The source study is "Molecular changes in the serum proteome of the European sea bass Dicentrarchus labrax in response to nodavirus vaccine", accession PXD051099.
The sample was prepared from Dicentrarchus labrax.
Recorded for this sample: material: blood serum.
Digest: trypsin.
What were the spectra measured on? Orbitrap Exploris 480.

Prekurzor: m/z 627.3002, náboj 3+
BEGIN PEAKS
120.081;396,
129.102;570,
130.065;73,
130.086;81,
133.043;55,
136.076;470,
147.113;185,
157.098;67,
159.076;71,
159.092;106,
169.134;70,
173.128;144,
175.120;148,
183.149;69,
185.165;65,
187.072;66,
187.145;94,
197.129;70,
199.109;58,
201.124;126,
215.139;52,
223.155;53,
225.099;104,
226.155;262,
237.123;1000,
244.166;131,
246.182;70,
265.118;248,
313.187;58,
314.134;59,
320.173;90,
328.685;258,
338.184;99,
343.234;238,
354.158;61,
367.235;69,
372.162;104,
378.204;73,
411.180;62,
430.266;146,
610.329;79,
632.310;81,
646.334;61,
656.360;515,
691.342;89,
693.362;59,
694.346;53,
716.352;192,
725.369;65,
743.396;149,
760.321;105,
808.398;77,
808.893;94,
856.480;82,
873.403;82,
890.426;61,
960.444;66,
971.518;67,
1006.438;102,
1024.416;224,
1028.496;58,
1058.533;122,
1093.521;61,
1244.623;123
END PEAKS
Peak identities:
246.18  y2 +KV
343.23  y3 +P
430.27  y4 +S
656.36  y6 +PE
328.69  y6^2+
743.40  y7 +S
856.48  y8 +L
1058.53  y10 +SD
1244.62  y11 +W
691.34  y12^2+ +H
808.40  y14^2+ +FS
265.12  b2 +TY
1024.42  b8
320.17  y6-NH3^2+
760.32  b13-H2O^2+
873.40  b15-NH3^2+
237.12  a2
173.13  internal LS-CO
201.12  internal LS
225.10  internal SH
226.16  internal PK
313.19  internal SPK
314.13  internal SPE
411.18  internal SHW
120.08  immonium F
136.08  immonium Y
159.09  immonium W
808.89  y14^2+ M+1
Interpretation: TYFSHWSDLSPESPKV, probability 99%
Mods: none | Calculated monoisotopic mass: 1878.8788 Da | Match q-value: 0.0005 | Protein: Globin domain-containing protein (LOC127357144, A0A8P4KH56) | Position in protein: 42-57 | Species: Dicentrarchus labrax | Measured neutral mass: 1878.879 Da | Termini: one end was not made by the enzyme